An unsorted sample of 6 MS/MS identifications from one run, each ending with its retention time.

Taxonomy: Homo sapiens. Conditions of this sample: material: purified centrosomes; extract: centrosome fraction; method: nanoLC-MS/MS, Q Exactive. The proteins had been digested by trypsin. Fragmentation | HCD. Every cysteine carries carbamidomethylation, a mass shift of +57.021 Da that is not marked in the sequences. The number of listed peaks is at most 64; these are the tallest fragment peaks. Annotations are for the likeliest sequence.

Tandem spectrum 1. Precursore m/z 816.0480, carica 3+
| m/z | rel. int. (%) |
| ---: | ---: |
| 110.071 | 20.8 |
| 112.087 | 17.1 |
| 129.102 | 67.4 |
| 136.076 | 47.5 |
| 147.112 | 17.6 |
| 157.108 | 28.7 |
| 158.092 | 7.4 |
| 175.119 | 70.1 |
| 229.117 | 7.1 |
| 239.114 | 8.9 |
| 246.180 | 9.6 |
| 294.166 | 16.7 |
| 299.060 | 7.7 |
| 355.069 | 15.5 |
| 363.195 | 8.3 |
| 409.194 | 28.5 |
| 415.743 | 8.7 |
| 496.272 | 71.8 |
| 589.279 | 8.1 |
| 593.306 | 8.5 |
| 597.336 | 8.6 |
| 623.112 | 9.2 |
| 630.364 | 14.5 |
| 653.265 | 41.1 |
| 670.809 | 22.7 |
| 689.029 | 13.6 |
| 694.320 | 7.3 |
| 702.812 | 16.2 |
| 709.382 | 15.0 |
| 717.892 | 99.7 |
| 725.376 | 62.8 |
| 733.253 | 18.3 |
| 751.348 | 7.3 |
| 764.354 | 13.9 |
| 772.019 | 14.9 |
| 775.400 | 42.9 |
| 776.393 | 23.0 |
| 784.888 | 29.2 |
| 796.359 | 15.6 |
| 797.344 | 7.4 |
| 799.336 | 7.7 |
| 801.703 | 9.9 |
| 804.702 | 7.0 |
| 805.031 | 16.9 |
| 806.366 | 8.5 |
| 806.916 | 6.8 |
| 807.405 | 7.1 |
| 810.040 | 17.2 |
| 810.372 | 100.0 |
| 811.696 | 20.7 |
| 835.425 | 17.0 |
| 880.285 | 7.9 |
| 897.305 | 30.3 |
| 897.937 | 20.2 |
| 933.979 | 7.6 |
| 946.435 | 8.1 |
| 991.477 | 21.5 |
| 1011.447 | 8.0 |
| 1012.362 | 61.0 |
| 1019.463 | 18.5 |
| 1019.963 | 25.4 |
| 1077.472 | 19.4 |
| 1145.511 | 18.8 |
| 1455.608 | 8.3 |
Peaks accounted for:
| m/z | ion |
|---|---|
| 175.12 | y1 |
| 363.20 | y3 |
| 593.31 | y5 |
| 835.43 | y7 |
| 496.27 | y8++ |
| 717.89 | y12++ |
| 775.40 | y13++ |
| 1019.46 | y17++ |
| 1145.51 | y19++ |
| 294.17 | b2 |
| 409.19 | b3 |
| 653.27 | b5 |
| 1012.36 | b8 |
| 1455.61 | b12 |
| 806.37 | b13++ |
| 157.11 | y1-H2O |
| 158.09 | y1-NH3 |
| 709.38 | y12-NH3++ |
| 946.44 | y16-NH3++ |
| 797.34 | b13-H2O++ |
| 810.04 | prec-H2O+++ |
| 810.37 | prec-NH3+++ |
| 110.07 | imm(H) |
| 112.09 | imm(R-NH3) |
| 1019.96 | y17++ 13C |
Shortlist:
* RHDEDEDDSLKDRELMVTSR 99%
Retention time: 24.4 min

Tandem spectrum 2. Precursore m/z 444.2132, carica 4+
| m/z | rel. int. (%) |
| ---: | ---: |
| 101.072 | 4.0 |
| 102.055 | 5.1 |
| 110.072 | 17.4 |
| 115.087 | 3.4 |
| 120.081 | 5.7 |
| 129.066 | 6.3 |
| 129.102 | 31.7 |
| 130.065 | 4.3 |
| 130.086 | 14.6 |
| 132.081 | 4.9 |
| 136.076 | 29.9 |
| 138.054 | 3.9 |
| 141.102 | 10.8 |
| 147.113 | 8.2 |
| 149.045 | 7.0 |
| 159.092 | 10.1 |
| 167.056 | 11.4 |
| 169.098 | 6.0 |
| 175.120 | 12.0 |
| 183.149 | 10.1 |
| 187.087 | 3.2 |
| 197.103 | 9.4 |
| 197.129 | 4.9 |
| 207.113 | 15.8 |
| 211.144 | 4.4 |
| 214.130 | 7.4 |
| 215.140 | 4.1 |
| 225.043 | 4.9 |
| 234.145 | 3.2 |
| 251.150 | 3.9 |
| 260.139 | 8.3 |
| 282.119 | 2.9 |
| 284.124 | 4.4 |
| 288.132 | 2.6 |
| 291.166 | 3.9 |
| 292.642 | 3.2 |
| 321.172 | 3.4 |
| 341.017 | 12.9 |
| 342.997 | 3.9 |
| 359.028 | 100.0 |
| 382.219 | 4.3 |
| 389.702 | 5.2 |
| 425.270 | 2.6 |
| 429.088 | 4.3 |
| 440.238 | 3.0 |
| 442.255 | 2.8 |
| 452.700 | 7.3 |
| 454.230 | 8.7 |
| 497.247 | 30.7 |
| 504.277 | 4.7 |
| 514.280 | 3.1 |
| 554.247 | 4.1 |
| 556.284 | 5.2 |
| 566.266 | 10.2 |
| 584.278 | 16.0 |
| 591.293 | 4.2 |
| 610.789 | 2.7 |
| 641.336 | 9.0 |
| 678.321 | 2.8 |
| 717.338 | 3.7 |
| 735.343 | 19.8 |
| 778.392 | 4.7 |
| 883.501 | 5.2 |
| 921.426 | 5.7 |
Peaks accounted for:
| m/z | ion |
|---|---|
| 147.11 | y1 |
| 234.15 | y2 |
| 291.17 | y3 |
| 454.23 | y4 |
| 591.29 | y5 |
| 678.32 | y6 |
| 735.34 | y7 |
| 921.43 | y8 |
| 214.13 | b2 |
| 382.22 | b4 |
| 497.25 | b5 |
| 584.28 | b6 |
| 292.64 | b6++ |
| 129.10 | y1-H2O |
| 130.09 | y1-NH3 |
| 717.34 | y7-H2O |
| 452.70 | y8-NH3++ |
| 197.10 | b2-NH3 |
| 566.27 | b6-H2O |
| 556.28 | a6 |
| 282.12 | int(GSH) |
| 284.12 | int(PAD) |
| 110.07 | imm(H) |
| 136.08 | imm(Y) |
| 159.09 | imm(W) |
Shortlist:
* GRPADSPATWGSHYGSK 99%
Retention time: 18.1 min

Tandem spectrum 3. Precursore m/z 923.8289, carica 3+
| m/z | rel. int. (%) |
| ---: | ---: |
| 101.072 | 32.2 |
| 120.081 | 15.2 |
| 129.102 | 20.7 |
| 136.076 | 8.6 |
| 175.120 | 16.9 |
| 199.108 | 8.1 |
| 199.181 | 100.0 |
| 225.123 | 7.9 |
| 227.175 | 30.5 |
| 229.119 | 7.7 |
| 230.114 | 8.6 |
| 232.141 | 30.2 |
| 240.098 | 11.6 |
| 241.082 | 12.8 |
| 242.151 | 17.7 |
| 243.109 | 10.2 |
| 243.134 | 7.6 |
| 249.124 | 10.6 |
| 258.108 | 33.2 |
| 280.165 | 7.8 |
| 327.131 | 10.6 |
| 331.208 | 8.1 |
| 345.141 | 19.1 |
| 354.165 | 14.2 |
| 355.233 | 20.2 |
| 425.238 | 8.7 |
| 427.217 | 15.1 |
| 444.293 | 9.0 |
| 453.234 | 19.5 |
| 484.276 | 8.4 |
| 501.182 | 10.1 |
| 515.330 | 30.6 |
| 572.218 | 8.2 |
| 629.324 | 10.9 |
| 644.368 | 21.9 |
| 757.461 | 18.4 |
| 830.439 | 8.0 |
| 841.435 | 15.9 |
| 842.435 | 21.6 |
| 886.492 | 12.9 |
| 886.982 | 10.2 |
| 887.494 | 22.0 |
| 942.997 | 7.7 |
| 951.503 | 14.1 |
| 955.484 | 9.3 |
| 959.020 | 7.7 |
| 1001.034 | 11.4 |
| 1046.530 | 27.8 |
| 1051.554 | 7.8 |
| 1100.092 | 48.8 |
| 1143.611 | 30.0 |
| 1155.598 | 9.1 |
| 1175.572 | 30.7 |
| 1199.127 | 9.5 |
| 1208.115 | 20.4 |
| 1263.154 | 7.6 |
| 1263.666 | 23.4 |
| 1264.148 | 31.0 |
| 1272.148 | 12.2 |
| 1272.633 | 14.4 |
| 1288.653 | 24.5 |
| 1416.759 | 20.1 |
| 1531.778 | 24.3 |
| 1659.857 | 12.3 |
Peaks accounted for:
| m/z | ion |
|---|---|
| 175.12 | y1 |
| 232.14 | y2 |
| 331.21 | y3 |
| 444.29 | y4 |
| 515.33 | y5 |
| 644.37 | y6 |
| 757.46 | y7 |
| 886.49 | y8 |
| 1046.53 | y9 |
| 1175.57 | y10 |
| 1288.65 | y11 |
| 1416.76 | y12 |
| 1531.78 | y13 |
| 1659.86 | y14 |
| 830.44 | y14++ |
| 886.98 | y15++ |
| 951.50 | y16++ |
| 1001.03 | y17++ |
| 1051.55 | y18++ |
| 1100.09 | y19++ |
| 1143.61 | y20++ |
| 1208.12 | y21++ |
| 1272.15 | y22++ |
| 227.18 | b2 |
| 355.23 | b3 |
| 484.28 | b4 |
| 943.00 | y16-NH3++ |
| 1199.13 | y21-H2O++ |
| 1263.15 | y22-H2O++ |
| 199.18 | a2 |
| 199.11 | int(PT) |
| 225.12 | int(EL-H2O) |
| 229.12 | int(VE) |
| 230.11 | int(QE-CO) |
| 240.10 | int(QE-H2O) |
| 242.15 | int(IQ) |
| 243.13 | int(EL) |
| 258.11 | int(QE) |
| 327.13 | int(QES-H2O) |
| 345.14 | int(QES) |
| 427.22 | int(PTVE) |
| 101.07 | imm(Q) |
Shortlist:
* LIQESPTVELKDKLECELEALVGR 99%
Retention time: 166.9 min

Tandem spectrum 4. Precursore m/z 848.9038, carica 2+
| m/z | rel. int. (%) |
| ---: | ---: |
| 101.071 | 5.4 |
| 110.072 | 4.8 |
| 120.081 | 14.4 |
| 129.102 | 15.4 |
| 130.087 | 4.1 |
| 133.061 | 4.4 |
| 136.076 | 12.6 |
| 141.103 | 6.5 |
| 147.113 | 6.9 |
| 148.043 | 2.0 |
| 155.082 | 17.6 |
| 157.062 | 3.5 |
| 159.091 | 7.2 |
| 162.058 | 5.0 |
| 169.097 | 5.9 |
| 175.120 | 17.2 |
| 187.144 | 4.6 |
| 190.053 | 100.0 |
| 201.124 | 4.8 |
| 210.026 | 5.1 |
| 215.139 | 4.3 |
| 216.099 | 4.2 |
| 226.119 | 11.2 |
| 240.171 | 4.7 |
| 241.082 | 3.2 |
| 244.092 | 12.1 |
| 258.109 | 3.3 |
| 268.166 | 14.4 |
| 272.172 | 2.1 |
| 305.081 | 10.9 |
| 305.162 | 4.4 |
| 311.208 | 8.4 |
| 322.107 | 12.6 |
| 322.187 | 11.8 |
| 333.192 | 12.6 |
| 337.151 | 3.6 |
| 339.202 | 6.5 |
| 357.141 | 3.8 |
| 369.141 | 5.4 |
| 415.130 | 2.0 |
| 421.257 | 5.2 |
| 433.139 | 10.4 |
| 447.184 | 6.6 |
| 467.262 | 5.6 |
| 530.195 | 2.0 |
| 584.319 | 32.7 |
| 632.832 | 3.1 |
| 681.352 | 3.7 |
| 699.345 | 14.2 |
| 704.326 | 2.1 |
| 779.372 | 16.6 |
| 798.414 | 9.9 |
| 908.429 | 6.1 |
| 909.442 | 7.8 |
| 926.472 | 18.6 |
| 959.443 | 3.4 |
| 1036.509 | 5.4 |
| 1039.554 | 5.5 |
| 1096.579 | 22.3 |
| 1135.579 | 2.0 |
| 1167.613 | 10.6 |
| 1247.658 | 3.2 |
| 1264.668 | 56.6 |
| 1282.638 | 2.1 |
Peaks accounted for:
| m/z | ion |
|---|---|
| 175.12 | y1 |
| 322.19 | y2 |
| 421.26 | y3 |
| 584.32 | y4 |
| 699.35 | y5 |
| 798.41 | y6 |
| 926.47 | y7 |
| 1039.55 | y8 |
| 1096.58 | y9 |
| 1167.61 | y10 |
| 1264.67 | y11 |
| 632.83 | y11++ |
| 190.05 | b1 |
| 305.08 | b2 |
| 433.14 | b3 |
| 530.20 | b4 |
| 305.16 | y2-NH3 |
| 909.44 | y7-NH3 |
| 241.08 | b2-CH4SO |
| 369.14 | b3-CH4SO |
| 415.13 | b3-H2O |
| 162.06 | a1 |
| 141.10 | int(PA-CO) |
| 169.10 | int(PA) |
| 216.10 | int(DQ-CO) |
| 226.12 | int(QP) |
| 244.09 | int(DQ) |
| 339.20 | int(PAGL) |
| 467.26 | int(PAGLQ) |
| 101.07 | imm(Q) |
| 120.08 | imm(F) |
| 136.08 | imm(Y) |
Shortlist:
* (ac)-M(ox)DQPAGLQVDYVFR 99%
Another precursor seems to contribute: SDPGLLTNTM(ox)DVFVKEPSFDWK, 3+, precursor 848.08. Ions: y1 147.11, y2 333.19, b4 357.14, y6 779.37, y8 1036.51, y9 1135.58, y10 1282.64
Retention time: 131.1 min

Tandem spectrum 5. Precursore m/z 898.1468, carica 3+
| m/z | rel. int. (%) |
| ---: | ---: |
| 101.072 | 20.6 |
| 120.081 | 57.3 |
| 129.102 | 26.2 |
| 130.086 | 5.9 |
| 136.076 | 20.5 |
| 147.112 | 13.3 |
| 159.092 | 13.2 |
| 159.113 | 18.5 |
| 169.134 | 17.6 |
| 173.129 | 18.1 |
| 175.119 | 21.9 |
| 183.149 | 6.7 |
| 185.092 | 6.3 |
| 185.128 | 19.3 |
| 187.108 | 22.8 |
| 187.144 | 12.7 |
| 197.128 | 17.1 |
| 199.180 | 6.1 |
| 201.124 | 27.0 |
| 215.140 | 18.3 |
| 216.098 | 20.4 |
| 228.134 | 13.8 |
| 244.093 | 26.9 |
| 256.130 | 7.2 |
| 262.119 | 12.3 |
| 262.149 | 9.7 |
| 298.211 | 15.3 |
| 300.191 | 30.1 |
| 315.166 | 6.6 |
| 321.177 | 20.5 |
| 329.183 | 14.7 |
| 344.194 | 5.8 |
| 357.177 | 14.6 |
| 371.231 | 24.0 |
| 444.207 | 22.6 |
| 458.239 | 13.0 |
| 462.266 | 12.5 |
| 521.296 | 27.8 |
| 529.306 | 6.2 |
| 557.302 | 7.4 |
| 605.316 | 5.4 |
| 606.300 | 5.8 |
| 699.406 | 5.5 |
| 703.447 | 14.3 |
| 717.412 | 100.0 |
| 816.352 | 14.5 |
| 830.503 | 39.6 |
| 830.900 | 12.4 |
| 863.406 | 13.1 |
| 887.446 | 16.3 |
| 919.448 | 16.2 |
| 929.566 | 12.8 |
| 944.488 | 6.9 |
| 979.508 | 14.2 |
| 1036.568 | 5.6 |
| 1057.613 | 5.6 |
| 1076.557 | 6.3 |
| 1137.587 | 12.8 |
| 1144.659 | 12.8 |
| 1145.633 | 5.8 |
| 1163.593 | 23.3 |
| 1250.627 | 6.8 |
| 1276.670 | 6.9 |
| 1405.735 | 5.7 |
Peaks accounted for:
| m/z | ion |
|---|---|
| 147.11 | y1 |
| 321.18 | y3 |
| 521.30 | y5 |
| 717.41 | y7 |
| 830.50 | y8 |
| 929.57 | y9 |
| 1057.61 | y10 |
| 529.31 | y10++ |
| 1144.66 | y11 |
| 187.11 | b2 |
| 300.19 | b3 |
| 371.23 | b4 |
| 557.30 | b5 |
| 944.49 | b9 |
| 129.10 | y1-H2O |
| 130.09 | y1-NH3 |
| 699.41 | y7-H2O |
| 159.11 | a2 |
| 169.13 | int(PV-CO) |
| 173.13 | int(SL-CO) |
| 185.13 | int(IA) |
| 197.13 | int(PV) |
| 201.12 | int(SL) |
| 216.10 | int(SQ) |
| 228.13 | int(QV) |
| 262.12 | int(FN) |
| 315.17 | int(SQV) |
| 458.24 | int(PVFN) |
| 101.07 | imm(Q) |
| 120.08 | imm(F) |
| 159.09 | imm(W) |
Shortlist:
* SVIAWGTTQPVFNFSQVIPVSLSSK 99%
Retention time: 180.1 min

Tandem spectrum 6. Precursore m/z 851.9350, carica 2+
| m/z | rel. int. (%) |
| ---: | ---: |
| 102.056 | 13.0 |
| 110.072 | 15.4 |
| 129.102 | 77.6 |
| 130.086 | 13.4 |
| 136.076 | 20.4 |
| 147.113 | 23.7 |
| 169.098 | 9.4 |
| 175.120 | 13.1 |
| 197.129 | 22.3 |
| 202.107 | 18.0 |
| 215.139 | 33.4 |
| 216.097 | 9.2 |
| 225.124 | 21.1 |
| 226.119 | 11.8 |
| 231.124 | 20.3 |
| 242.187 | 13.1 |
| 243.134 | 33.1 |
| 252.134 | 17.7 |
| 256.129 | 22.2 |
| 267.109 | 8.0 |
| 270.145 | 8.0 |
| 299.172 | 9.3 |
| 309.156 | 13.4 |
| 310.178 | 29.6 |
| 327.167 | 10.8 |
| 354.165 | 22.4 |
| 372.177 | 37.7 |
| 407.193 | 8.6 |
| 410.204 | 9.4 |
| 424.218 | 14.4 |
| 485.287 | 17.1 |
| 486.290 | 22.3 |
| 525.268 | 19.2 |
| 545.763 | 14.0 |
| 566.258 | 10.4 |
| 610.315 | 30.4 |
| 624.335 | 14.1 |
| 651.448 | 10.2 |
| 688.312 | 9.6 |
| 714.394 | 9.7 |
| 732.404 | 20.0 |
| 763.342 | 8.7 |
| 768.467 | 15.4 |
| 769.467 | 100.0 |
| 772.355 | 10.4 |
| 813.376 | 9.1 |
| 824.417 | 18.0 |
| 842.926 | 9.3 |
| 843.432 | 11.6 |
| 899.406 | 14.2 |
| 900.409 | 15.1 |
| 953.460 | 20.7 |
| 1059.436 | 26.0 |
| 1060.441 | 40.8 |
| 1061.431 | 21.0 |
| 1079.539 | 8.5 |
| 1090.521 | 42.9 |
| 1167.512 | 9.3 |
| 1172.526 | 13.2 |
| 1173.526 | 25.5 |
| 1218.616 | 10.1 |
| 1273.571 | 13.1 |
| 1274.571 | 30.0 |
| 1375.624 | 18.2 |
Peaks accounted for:
| m/z | ion |
|---|---|
| 147.11 | y1 |
| 310.18 | y2 |
| 424.22 | y3 |
| 525.27 | y4 |
| 624.34 | y5 |
| 824.42 | y7 |
| 953.46 | y8 |
| 1090.52 | y9 |
| 545.76 | y9++ |
| 1218.62 | y10 |
| 243.13 | b2 |
| 372.18 | b3 |
| 1079.54 | b9 |
| 129.10 | y1-H2O |
| 130.09 | y1-NH3 |
| 407.19 | y3-NH3 |
| 225.12 | b2-H2O |
| 354.17 | b3-H2O |
| 732.40 | b6-H2O |
| 102.06 | a1 |
| 215.14 | a2 |
| 842.93 | prec-H2O++ |
| 843.43 | prec-NH3++ |
| 110.07 | imm(H) |
| 136.08 | imm(Y) |
Shortlist:
* ELELKHEAEVTNYK 99%
Retention time: 25.8 min